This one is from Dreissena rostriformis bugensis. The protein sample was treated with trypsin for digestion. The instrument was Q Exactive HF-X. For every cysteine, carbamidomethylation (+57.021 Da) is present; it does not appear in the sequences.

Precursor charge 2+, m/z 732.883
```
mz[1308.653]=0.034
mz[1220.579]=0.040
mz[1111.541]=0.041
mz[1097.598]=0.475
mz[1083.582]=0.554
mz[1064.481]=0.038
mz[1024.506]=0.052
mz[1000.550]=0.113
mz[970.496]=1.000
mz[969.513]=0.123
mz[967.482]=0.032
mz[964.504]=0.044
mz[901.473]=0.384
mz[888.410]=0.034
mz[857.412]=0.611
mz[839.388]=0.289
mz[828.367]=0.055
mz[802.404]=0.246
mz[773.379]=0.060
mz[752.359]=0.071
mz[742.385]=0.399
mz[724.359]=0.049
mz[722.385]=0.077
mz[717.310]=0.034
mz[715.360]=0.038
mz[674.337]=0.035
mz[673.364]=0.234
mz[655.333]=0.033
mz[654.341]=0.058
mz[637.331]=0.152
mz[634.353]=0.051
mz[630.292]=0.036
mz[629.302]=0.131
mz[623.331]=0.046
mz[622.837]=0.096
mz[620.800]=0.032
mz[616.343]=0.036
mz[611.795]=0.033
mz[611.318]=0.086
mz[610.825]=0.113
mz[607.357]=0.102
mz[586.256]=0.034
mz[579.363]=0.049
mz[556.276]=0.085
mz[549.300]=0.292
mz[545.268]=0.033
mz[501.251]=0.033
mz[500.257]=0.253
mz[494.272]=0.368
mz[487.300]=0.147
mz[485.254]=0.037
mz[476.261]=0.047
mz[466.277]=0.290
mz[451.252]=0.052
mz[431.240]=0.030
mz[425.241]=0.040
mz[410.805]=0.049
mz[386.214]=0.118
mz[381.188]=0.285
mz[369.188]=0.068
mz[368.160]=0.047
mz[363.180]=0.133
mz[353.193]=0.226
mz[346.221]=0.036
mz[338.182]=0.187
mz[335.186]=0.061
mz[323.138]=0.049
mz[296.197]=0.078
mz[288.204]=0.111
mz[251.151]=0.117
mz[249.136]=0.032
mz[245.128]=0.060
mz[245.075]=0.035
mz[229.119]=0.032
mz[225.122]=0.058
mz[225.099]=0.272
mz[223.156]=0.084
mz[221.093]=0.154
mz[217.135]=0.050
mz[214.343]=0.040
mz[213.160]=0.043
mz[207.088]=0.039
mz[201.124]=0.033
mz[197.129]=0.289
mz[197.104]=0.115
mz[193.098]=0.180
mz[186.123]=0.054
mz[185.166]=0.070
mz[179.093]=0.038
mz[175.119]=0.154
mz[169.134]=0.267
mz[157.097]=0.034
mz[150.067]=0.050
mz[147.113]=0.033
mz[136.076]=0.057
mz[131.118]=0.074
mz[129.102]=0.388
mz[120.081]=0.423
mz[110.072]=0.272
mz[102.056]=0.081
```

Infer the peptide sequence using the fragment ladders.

Taking the precursor at m/z 732.883 with its charge of 2+, we get a neutral mass of 1463.751 Da.

y series, read from the C-terminus, starting from water plus a proton (19.018):
y1 147.113: +128.095 = K
y ion 487.300: +340.187 = residues left unassigned
y ion 616.343: +129.043 = E
y ion 673.364: +57.021 = G
y ion 802.404: +129.040 = E
y ion 901.473: +99.069 = V
y ion 1000.550: +99.077 = V
y ion 1097.598: +97.048 = P
What is left from the last y ion to MH+: 367.16 = residues left unassigned

For the b series, read from the N-terminus and start from a proton (1.007):
b2 221.093: +220.086 = maybe G + Y; order not shown
b3 368.160: +147.067 = F

What the steps support is [220.086 Da]FPVVEGE[340.187 Da]K; they leave the rest open.

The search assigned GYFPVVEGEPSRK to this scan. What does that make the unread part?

Gap 220.086 -> GY (220.085)
Gap 340.187 -> PSR (340.186)
Peptide mass: 1463.741 Da (calculated).

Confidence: high
Fragment matches: 1097.598 -> y(10), 120.081 -> immonium F, 129.102 -> y(1)-H2O, 901.473 -> y(8), 549.300 -> y(10)++, 802.404 -> y(7), 673.364 -> y(6), 193.098 -> a(2), 221.093 -> b(2), 487.300 -> y(4), 1000.550 -> y(9), 622.837 -> y(11)++, 102.056 -> immonium E, 296.197 -> internal PVV, 136.076 -> immonium Y, 724.359 -> parent-NH3++, 368.160 -> b(3), 425.241 -> internal PVVE, 616.343 -> y(5), 147.113 -> y(1)
Apparently also in the isolation window: GVSHLIDIENPNR/2 at m/z 732.38, with 157.097 -> b(2), 175.119 -> y(1), 381.188 -> b(4), 386.214 -> y(3), 494.272 -> b(5), 500.257 -> y(4), 607.357 -> b(6), 629.302 -> y(5), 722.385 -> b(7), 742.385 -> y(6), 857.412 -> y(7), 970.496 -> y(8), 1083.582 -> y(9)